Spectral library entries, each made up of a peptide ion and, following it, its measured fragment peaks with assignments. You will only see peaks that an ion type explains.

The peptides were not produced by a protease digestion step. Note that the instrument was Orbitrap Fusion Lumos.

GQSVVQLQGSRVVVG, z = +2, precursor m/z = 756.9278
169.06	7	b2-NH3
175.11	6	y2
186.09	20	b2
187.11	5	internal SV
199.14	4	internal VV
228.13	5	internal VQ
255.11	20	b3-H2O
273.12	14	b3
344.19	4	a4
354.18	28	b4-H2O
372.19	10	b4
443.26	5	a5
453.24	6	b5-H2O
471.25	7	b5
616.38	5	y6
673.40	36	y7
712.40	7	b7
801.46	50	y8
914.54	52	y9
1025.57	13	y10-NH3
1042.60	95	y10
1122.60	14	b11-H2O
1140.60	25	b11
1141.67	100	y11
1211.68	6	a12
1221.66	8	b12-H2O
1239.68	25	b12
1240.73	20	y12
1310.74	9	y13-NH3
1327.77	32	y13
1338.74	21	b13
Posterior probability: 99%

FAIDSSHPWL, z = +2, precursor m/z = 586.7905
110.07	8	immonium H
120.08	90	immonium F
191.12	64	a2
219.11	58	b2
229.12	5	internal ID
256.14	4	internal PW-CO
284.14	14	internal PW
318.18	6	y2
415.23	41	y3
427.16	19	internal DSSH
534.28	7	y4-H2O
552.29	4	y4
639.32	6	y5
726.36	31	y6
823.37	11	y7-H2O
841.38	100	y7
936.46	7	y8-H2O
954.47	100	y8
1025.50	53	y9
Posterior probability: 99%

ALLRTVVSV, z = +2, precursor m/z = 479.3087
118.09	16	y1
157.13	13	a2
185.13	6	b2
187.11	9	y2-H2O
205.12	45	y2
454.31	5	b4
555.36	7	b5
626.43	36	a6
654.43	58	b6
660.40	5	y6
725.50	56	a7
753.50	100	b7
773.49	29	y7
812.53	11	a8
822.52	19	b8-H2O
840.53	37	b8
Posterior probability: 99%

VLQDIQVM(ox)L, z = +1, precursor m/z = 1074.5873
101.07	11	immonium Q
185.16	18	a2
213.16	21	b2
215.14	8	y2-CH4SO
279.14	28	y2
341.22	30	b3
357.18	95	internal LQD
375.17	10	internal QVM(ox)
378.20	11	y3
438.23	8	b4-H2O
439.22	14	b4-NH3
442.26	13	y4-CH4SO
456.24	100	b4
470.26	14	internal LQDI
485.23	18	internal QDIQ
488.25	23	y4-H2O
541.33	23	a5
569.33	25	b5
697.39	19	b6
Posterior probability: 99%

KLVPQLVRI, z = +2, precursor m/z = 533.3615
101.11	2	a1
224.18	2	b2-H2O
242.19	3	b2
313.26	3	a3
323.24	7	b3-H2O
324.23	2	b3-NH3
341.25	14	b3
628.41	2	y5
708.44	2	y6-NH3
725.47	100	y6
824.53	30	y7
937.62	18	y8
1065.71	40	prec
Posterior probability: 99%

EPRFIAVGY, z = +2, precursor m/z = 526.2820
120.08	12	immonium F
136.08	42	immonium Y
143.12	9	internal AV-CO
171.11	6	internal AV
182.08	81	y1
239.10	97	y2
338.17	6	y3
585.35	21	internal PRFIA
615.36	7	a5
625.34	21	b5-H2O
643.35	14	b5
684.42	31	internal PRFIAV
686.40	15	a6
696.38	52	b6-H2O
714.39	100	b6
785.47	56	a7
795.45	43	b7-H2O
813.46	96	b7
842.48	6	a8
852.47	23	b8-H2O
870.48	53	b8
Posterior probability: 99%